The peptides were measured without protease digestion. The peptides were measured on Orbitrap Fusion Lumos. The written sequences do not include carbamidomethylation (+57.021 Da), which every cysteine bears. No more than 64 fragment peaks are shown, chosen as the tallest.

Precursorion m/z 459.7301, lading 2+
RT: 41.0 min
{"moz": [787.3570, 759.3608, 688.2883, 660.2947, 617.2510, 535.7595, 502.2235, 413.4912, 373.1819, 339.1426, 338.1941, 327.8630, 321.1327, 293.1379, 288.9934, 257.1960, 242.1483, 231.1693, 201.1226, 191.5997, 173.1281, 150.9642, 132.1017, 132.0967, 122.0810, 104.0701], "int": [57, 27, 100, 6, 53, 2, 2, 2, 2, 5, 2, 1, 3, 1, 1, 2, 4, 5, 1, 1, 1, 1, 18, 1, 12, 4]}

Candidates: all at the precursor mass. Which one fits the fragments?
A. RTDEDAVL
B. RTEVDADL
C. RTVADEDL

A, sequence RTDEDAVL.

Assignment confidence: confident, 98%
Identified fragments: 132.10 [y1], 231.17 [y2], 373.18 [b3], 502.22 [b4], 617.25 [b5], 660.29 [a6], 688.29 [b6], 759.36 [a7], 787.36 [b7]